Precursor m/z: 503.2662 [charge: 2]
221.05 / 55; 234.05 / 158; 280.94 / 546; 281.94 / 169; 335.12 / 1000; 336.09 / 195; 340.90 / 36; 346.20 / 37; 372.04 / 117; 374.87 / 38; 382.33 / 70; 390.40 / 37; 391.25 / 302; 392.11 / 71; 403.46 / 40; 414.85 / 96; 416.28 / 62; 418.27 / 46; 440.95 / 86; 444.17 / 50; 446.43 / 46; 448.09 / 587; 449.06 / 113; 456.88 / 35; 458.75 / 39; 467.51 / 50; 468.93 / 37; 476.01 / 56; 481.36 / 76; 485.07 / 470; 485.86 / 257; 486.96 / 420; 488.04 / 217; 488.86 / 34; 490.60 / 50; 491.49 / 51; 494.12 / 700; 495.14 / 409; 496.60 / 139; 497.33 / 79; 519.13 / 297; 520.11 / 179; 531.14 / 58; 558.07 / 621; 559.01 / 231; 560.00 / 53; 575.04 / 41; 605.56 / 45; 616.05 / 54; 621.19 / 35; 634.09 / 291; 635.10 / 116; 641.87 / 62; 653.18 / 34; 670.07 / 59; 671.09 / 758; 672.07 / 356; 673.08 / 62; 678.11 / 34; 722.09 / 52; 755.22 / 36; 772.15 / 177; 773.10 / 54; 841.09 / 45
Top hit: [Gln->pyro-Glu]-QLFDALTSK
Assignment confidence: near certain, 99%
Chemical formula: C46H72N10O15; Precursor error: -0.0 ppm; Intensity explained: 59%; Bond coverage: 6 of 8; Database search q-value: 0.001; Residues the ladder does not order: Q1-L2, S8-K9
Interpreted peaks: 234.05 y2 | 335.12 y3 | 372.04 b3 | 391.25 y7(2+) | 448.09 y4 | 449.06 y4+i | 486.96 b4 | 494.12 parent-H2O(2+) | 519.13 y5 | 558.07 b5 | 559.01 b5+i | 634.09 y6 | 635.10 y6+i | 653.18 b6-H2O | 671.09 b6 | 672.07 b6+i | 755.22 b7-NH3 | 772.15 b7 | 773.10 b7+i

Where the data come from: Peptides were produced with trypsin as the protease. Tandem mass spectra were obtained by CID. Fragment tolerance: 0.5 m/z.